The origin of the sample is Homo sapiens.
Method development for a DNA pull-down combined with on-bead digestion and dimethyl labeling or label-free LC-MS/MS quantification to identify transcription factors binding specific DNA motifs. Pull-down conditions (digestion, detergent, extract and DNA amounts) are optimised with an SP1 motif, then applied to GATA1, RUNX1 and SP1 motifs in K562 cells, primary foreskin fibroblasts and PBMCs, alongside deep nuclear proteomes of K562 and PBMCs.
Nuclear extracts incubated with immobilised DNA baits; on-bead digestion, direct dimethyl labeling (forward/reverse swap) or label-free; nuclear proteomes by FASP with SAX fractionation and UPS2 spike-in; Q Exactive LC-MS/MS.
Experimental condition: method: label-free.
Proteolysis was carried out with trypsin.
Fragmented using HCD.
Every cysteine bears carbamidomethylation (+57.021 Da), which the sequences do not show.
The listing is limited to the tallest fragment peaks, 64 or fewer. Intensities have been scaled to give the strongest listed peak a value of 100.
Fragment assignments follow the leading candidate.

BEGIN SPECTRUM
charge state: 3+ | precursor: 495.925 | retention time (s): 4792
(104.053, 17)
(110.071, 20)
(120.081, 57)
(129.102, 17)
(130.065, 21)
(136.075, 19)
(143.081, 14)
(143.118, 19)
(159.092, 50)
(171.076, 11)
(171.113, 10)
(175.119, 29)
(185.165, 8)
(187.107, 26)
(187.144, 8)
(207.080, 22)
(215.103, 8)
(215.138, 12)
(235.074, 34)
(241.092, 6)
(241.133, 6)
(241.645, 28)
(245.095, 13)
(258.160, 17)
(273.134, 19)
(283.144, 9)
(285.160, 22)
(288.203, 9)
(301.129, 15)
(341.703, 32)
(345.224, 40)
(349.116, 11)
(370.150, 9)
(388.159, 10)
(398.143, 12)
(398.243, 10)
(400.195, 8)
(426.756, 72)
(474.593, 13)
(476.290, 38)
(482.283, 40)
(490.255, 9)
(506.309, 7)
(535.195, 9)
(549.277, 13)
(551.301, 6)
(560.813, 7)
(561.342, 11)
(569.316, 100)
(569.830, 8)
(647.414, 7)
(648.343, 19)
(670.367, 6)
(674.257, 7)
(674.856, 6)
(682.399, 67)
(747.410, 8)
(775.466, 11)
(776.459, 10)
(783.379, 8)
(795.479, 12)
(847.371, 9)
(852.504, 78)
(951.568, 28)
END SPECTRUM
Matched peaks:
- y1+ +R, 175.119
- y2+ +L, 288.203
- y3+ +G, 345.224
- y4+ +H, 482.283
- y4++, 241.645
- y5+ +S, 569.316
- y5++, 285.160
- y6+ +L, 682.399
- y6++, 341.703
- y7+ +I, 795.479
- y7++, 398.243
- y8+ +G, 852.504
- y8++, 426.756
- y9+ +V, 951.568
- y9++, 476.290
- b2+ +M[Oxidation]S, 235.074
- b3+ +N, 349.116
- b4+ +W, 535.195
- y5-H2O+, 551.301
- y10-NH3++, 560.813
- b2-CH4SO+, 171.076
- b6-NH3+, 674.257
- a2+, 207.080
- precursor-CH4SO+++, 474.593
- precursor-NH3+++, 490.255
- internal GI-CO, 143.118
- internal GI, 171.113
- internal NW-CO, 273.134
- internal NW, 301.129
- internal SNW-H2O, 370.150
- internal SNW, 388.159
- internal NWV, 400.195
- M immonium, 104.053
- H immonium, 110.071
- W immonium, 159.092
Top candidate: M[Oxidation]SNWVGILSHGLR, near certain
Protein: Poly [ADP-ribose] polymerase 2 (PARP2, Q9UGN5)
Location: 432-444
Taxon: Homo sapiens
Measured neutral mass: 1484.753 Da
Order taken from the database: M1-S2